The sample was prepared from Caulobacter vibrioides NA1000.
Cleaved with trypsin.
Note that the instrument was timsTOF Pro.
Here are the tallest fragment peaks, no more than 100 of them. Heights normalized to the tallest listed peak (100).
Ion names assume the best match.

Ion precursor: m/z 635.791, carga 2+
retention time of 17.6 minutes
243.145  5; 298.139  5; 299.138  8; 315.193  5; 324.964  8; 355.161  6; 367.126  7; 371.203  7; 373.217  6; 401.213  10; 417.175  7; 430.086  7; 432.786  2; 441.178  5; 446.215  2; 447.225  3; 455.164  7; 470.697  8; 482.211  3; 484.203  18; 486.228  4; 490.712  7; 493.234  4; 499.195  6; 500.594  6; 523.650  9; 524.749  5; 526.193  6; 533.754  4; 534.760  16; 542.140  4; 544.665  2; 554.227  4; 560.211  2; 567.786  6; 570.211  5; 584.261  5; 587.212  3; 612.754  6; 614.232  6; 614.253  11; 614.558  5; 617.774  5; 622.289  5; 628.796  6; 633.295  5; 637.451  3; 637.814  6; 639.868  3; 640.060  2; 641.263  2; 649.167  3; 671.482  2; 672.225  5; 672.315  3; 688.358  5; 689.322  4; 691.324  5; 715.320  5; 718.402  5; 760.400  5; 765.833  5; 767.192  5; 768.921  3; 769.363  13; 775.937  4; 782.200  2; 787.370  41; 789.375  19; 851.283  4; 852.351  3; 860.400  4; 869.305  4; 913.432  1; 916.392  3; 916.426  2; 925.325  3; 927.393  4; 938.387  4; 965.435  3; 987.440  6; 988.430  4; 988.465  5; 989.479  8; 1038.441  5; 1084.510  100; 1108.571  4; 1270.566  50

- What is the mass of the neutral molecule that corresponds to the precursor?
  Neutral mass: 1269.567 Da; formula: (m/z − 1.00728) × 2.

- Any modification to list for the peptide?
  No, none to report.

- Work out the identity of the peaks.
  y3 (371.203) | y4 (486.228) | y5 (633.295) | y7 (787.370) | y8 (916.426) | y9 (987.440) | y10 (1084.510) | b4 (355.161) | b5 (484.203) | y6-H2O (672.315) | y7-H2O (769.363) | y10-H2O^2 (533.754) | precursor (1270.566) | internal EPA (298.139) | internal PGFD (417.175) | internal PGFDHS (641.263)

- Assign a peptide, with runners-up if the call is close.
  - GEPAEPGFDHSK - 99%

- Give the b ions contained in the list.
  b4 and b5.

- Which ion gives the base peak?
  m/z 1084.510 is labelled y10, which refers to the last 10 residues (PAEPGFDHSK), charge 1+.

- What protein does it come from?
  Methyltransferase (CCNA_02339, A0A0H3C9K3), residues 269 to 280.

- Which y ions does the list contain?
  y3, y4, y5, y7, y8, y9 and y10.